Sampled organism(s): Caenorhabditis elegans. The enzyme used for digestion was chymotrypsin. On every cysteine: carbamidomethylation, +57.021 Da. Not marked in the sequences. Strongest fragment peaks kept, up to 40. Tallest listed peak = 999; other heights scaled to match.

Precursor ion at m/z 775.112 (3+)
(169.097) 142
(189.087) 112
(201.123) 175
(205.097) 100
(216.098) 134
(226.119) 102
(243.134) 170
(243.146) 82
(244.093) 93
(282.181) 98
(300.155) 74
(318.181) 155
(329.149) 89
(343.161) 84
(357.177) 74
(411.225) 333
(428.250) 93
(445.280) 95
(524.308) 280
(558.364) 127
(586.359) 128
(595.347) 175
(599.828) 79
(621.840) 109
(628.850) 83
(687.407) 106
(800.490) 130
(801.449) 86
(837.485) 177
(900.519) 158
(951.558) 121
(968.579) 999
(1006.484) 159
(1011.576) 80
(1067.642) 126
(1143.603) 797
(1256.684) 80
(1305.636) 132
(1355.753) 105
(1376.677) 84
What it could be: {"SEKKISQVQDIVPALELANKL": 0.99}
PTMs: none | Theoretical neutral mass: 2322.3159 Da | Explained intensity: 79% | Bond coverage: 10 of 20 | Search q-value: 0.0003 | Order taken from the database: S1-I5, S6-Q7, Q9-D10, P13-A14, A18-L21
Labelled peaks: y9+ = 968.579, b10+ = 1143.603, int PALE = 411.225, int PALEL = 524.308, int IS = 201.123, int PALELA = 595.347, int LE = 243.134, b8+ = 900.519, int PA = 169.097, int SQ = 216.098, y7+ = 800.490, b5+ = 586.359, y5+ = 558.364, y10+ = 1067.642, y9-NH3+ = 951.558, a2+ = 189.087, y6+ = 687.407, b12+ = 1355.753, int PAL = 282.181, y4+ = 445.280, int QD = 244.093, y4-NH3+ = 428.250, b7+ = 801.449, int VQD = 343.161, b11++ = 628.850, int NK = 243.146, b11+ = 1256.684, int QDI = 357.177